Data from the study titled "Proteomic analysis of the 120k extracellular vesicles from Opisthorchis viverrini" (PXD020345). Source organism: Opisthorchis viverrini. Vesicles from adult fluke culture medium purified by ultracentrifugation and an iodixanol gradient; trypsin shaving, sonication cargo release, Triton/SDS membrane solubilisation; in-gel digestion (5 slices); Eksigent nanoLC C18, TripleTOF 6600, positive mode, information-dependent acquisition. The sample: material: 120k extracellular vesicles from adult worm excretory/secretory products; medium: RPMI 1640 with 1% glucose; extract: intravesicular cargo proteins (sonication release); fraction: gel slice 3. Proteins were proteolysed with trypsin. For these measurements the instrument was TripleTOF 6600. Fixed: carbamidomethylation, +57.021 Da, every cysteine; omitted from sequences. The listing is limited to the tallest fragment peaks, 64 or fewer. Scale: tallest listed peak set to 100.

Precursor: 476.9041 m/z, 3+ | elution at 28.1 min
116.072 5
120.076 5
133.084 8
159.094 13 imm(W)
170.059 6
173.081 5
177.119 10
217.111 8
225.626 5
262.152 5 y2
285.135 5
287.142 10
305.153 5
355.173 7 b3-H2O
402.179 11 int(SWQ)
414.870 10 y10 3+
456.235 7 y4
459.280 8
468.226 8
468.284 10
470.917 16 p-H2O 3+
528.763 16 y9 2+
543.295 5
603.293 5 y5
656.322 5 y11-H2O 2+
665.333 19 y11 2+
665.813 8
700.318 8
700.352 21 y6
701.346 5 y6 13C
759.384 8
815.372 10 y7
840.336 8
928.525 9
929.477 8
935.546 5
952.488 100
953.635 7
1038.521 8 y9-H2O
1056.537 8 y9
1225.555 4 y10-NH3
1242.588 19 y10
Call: VSWQIDPFGHSR [confident, 99%]
Modifications: none
Chemical formula: C65H93N19O18
Calculated mass: 1427.6946 Da
Mass error: -2.9 ppm
Intensity explained: 42%
Backbone bonds with an ion: 8 of 11
Precursor neutral mass: 1427.690 Da
Stretches of unproven order: Q4-I5, G9-H10, S11-R12